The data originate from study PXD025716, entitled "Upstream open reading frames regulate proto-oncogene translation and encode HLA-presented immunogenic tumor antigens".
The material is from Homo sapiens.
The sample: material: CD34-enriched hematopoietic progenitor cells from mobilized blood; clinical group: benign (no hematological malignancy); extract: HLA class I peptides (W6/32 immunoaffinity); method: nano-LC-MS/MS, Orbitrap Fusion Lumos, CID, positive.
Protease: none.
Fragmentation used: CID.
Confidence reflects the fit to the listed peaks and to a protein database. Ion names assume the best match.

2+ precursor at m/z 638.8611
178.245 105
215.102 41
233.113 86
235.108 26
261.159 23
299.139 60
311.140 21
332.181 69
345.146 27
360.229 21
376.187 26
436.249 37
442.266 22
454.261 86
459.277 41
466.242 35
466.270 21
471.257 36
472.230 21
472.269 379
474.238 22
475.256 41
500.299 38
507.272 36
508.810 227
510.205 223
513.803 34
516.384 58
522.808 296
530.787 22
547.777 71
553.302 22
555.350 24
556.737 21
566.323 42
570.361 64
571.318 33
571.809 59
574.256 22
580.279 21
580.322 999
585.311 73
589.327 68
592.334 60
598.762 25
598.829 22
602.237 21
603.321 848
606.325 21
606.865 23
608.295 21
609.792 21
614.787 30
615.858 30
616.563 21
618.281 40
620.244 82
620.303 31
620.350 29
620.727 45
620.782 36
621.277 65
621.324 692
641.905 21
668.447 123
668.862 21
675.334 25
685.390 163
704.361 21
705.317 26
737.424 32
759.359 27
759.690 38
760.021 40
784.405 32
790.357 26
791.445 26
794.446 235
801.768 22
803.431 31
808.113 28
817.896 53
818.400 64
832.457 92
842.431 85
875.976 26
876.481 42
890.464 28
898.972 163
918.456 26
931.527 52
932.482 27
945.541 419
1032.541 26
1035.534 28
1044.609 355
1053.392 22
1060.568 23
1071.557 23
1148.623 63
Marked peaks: 580.32 (b10++), 945.54 (b8+), 1044.61 (b9+), 522.81 (b9++), 685.39 (b6+), 832.46 (b7+), 233.11 (y2+), 332.18 (y3+), 570.36 (b5+), 818.40 (y7-H2O+), 1148.62 (y10+), 592.33 (y5+), 571.81 (b10-NH3++), 215.10 (y2-H2O+), 475.26 (int DFIV), 513.80 (b9-H2O++), 571.32 (b10-H2O++), 1035.53 (y9+), 376.19 (int DFI), 442.27 (int LKAE), 360.23 (int FIV)
Proposed peptide: KLKAEDFIVDV
Reliability: 0.99
Modifications: none
Formula: C59H97N13O18
Calculated mass: 1275.7075 Da
Precursor mass error: +0.2 ppm
Share of listed intensity explained: 36%
Order not shown by the fragments: K3-E5